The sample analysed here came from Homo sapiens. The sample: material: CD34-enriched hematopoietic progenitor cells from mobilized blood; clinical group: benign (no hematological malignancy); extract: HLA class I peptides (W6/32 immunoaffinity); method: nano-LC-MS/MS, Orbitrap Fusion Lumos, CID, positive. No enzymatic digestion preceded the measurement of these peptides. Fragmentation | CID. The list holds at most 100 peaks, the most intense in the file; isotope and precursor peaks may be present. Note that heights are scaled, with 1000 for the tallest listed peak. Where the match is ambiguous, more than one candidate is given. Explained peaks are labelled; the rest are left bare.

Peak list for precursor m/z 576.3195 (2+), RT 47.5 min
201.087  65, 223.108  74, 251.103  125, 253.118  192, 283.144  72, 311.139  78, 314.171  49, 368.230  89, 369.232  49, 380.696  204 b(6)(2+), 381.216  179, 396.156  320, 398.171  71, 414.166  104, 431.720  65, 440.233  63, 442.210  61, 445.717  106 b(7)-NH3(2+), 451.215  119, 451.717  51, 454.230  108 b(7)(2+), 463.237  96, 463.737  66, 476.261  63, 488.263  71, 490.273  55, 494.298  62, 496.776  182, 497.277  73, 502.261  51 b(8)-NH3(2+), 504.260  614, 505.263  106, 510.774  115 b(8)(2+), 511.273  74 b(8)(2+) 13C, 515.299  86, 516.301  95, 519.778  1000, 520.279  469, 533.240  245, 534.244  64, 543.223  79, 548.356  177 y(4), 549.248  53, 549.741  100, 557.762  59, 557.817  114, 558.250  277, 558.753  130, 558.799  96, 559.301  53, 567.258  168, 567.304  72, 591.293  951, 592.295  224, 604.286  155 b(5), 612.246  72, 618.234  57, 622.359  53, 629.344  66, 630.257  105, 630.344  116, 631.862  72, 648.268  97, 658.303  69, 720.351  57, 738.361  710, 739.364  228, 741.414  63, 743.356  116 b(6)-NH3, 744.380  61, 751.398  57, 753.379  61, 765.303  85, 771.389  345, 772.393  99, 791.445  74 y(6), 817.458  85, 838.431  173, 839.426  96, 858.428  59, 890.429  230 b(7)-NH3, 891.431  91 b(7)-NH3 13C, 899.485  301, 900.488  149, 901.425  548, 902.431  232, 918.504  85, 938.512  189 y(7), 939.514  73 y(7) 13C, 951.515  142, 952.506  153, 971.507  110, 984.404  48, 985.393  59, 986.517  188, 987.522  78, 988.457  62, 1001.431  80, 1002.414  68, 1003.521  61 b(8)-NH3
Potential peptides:
1. GRFNERFIL	90%
Monoisotopic mass: 1150.6247 Da
Explained intensity: 13%
Bond coverage: 6 of 8
Protein match: RNA cytidine acetyltransferase (NAT10, Q9H0A0)
Location: 181-189
Organism: Homo sapiens